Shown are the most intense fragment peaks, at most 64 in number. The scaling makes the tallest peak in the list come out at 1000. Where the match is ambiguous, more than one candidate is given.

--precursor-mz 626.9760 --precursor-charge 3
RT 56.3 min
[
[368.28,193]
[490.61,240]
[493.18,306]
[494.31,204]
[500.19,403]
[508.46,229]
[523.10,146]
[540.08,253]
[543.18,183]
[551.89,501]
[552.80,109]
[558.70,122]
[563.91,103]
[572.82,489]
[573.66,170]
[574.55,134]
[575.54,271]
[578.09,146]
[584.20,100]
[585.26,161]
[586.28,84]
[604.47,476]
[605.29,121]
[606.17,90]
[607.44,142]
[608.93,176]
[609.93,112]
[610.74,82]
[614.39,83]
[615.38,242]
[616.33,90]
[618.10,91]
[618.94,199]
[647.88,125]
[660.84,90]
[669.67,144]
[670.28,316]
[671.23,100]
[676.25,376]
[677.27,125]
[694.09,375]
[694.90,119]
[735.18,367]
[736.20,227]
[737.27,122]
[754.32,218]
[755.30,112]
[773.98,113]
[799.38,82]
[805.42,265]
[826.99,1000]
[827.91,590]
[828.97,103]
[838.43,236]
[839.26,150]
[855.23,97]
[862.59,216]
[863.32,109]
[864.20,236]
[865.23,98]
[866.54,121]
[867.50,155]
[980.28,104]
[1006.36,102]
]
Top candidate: KVPFISDDLELEC(cam)EGK (confidence 0.80); KVPFISDDLEIEC(cam)EGK (confidence 0.20)
Leucine and isoleucine cannot be told apart here.
Precursor neutral mass: 1877.906 Da
Assigned peaks, assuming the first: 572.82 b10 2+ | 604.47 y10 2+ | 694.09 b12 2+ | 735.18 y6 | 493.18 y4 | 838.43 b14 2+ | 864.20 y7 | 508.46 b9 2+ | 736.20 y6 isotope | 585.26 b5 | 647.88 y11 2+ | 773.98 b13 2+ | 865.23 y7 isotope

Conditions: Proteins were cut into peptides with trypsin. Ions fragmented via CID. Fragment tolerance: 0.5 m/z.